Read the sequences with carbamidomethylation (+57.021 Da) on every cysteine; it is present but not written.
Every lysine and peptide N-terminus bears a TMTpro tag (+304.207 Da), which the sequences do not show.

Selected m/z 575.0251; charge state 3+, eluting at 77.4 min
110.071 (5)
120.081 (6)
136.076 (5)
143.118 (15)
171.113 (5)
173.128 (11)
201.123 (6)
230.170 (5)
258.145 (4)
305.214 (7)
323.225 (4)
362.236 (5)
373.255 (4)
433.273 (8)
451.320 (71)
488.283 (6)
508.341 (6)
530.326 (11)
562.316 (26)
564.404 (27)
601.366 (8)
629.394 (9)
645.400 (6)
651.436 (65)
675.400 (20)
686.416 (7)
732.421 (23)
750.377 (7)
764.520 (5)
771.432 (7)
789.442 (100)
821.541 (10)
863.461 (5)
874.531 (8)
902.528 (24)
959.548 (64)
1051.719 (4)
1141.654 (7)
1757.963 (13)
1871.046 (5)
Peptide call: QELGGLGISIK
Probability correct: 99%
Other possibilities: none found
Elemental formula: C65[13C]14H137N15[15N]4O22 | Monoisotopic mass: 1722.0537 Da | Matched intensity: 81% | Backbone bonds with an ion: 10 of 10 | Protein match: Beta-1-syntrophin (Sntb1, A6HRH8) | Position in protein: 119-129 | Observed mass: 1722.053 Da | Order not shown by the fragments: none
Marked peaks:
- internal-LG-CO, 143.12
- internal-LG, 171.11
- internal-IS-CO, 173.13
- internal-IS, 201.12
- internal-GIS, 258.15
- tag ion, 305.21
- b_1, 433.27
- y_1, 451.32
- b_2, 562.32
- y_2, 564.40
- y_3, 651.44
- b_3, 675.40
- b_4, 732.42
- y_4, 764.52
- b_5-H2O, 771.43
- b_5, 789.44
- y_5, 821.54
- a_6, 874.53
- b_6, 902.53
- b_7, 959.55
- b_9-H2O, 1141.65

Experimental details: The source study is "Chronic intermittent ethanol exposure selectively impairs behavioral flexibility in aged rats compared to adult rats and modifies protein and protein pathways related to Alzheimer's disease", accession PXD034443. Sample source (organism): Rattus norvegicus. Protein cleavage by trypsin. Mass spectrometer used: Q Exactive HF.